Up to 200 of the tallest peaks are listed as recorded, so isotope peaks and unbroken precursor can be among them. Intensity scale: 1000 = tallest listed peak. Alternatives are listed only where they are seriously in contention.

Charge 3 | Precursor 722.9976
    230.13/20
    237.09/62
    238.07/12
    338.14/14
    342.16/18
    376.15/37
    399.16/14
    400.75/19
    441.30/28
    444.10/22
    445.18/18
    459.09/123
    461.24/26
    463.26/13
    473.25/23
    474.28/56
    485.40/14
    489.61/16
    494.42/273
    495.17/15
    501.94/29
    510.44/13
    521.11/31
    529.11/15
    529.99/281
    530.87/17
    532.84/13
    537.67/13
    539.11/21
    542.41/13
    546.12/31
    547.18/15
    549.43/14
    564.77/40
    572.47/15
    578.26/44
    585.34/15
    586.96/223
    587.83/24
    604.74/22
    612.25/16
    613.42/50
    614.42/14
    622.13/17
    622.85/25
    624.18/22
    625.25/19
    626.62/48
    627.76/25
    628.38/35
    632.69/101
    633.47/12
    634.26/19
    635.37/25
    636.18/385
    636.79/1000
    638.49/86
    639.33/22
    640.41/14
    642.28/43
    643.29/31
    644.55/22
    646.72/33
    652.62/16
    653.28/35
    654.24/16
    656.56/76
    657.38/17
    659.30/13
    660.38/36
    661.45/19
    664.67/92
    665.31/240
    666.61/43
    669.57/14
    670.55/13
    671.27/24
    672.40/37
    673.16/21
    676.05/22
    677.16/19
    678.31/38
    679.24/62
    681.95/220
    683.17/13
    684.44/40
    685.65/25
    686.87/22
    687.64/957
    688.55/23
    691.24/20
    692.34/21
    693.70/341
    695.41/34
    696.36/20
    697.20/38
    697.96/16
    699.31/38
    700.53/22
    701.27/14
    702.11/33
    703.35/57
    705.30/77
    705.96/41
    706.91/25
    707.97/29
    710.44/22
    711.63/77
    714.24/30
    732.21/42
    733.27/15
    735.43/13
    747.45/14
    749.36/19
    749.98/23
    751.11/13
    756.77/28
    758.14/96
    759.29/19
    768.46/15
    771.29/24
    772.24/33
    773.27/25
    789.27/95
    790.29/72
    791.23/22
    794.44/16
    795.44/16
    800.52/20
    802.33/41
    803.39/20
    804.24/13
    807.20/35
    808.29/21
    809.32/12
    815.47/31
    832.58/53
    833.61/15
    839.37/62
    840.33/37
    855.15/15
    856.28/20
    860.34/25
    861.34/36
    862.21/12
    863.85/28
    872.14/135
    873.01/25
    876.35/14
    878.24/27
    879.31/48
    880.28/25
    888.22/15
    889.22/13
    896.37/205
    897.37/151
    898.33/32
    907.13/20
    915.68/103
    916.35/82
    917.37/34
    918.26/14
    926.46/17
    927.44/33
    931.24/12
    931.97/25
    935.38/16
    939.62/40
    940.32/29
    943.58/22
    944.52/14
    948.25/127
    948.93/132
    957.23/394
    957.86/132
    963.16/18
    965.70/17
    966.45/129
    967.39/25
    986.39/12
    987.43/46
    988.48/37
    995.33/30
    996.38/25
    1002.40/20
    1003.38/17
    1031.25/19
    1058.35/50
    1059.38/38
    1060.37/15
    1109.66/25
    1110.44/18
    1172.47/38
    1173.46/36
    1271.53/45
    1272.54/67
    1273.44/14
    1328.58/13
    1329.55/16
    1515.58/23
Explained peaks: 636.79 (b9 2+), 957.23 (b15-H2O 2+), 529.99 (b7 2+), 494.42 (b6 2+), 665.31 (b10 2+), 586.96 (b8 2+), 896.37 (y8), 897.37 (y8 iso1), 872.14 (b13 2+), 915.68 (b14 2+), 758.14 (b11 2+), 916.35 (b5), 237.09 (y2), 839.37 (y7), 1058.35 (b7), 987.43 (b6), 1271.53 (b9), 802.33 (b4), 1172.47 (b8), 1059.38 (b7 iso1), 840.33 (y7 iso1), 988.48 (b6 iso1), 917.37 (b5 iso1), 671.27 (b3), 803.39 (b4 iso1)
First choice: (+229.16)-YYDMNAANVGWNNSTFA, probability 0.90
Mass error: +1.4 ppm
Bonds covered: 12 of 16
Organism: Homo sapiens
Measured neutral mass: 2165.971 Da
Cleavage: one end was not made by the enzyme
Order not fixed by the main ion series: Y1-D3, F16-A17

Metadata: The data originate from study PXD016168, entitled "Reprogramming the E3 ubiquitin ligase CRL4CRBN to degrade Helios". The sample was sourced from Homo sapiens. Conditions of this sample: run type: fraction series; strain: Jurkat; material: cells; health: T-cell acute lymphoblastic leukemia cell line; time: 4 hours; tmt channels: vehicle (DMSO) x3, ALV1 1 µM, ALV2 1 µM; fraction: 1. Protease: trypsin. Which instrument and fragmentation? Orbitrap Fusion Lumos and CID. Expect fragment mass errors of up to 0.5 m/z.